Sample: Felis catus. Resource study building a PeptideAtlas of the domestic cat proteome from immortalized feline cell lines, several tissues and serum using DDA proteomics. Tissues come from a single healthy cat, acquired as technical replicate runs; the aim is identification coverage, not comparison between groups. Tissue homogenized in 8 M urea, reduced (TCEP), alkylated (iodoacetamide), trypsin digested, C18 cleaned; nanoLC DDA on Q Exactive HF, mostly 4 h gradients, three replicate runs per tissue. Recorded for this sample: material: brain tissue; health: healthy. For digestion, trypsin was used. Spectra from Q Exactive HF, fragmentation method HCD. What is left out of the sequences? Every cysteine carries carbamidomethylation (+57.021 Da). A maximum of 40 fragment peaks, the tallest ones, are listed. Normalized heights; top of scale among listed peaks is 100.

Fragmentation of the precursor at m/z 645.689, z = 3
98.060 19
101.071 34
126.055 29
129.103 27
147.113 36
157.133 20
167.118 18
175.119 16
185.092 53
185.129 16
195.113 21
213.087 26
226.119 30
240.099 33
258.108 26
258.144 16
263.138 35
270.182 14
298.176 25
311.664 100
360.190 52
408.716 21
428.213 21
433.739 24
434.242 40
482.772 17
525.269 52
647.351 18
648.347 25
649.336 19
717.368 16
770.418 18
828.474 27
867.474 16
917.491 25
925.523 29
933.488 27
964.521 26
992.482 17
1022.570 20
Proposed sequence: TPSAAPPPPPPPPPPPAPPR [0.90]
Modified residues: none
Formula: C92H139N23O23
Share of listed intensity explained: 19%
Bonds covered: 7 of 19
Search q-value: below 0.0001
Source protein: Family with sequence similarity 171 member A2 (FAM171A2, A0ABI7ZLV9)
Location: 739-758
Observed mass: 1934.045 Da
Ion assignments: 175.119 is y1 | 258.144 is a3 | 428.213 is b5 | 525.269 is b6 | 828.474 is y8 | 917.491 is y19²⁺ | 925.523 is y9 | 1022.570 is y10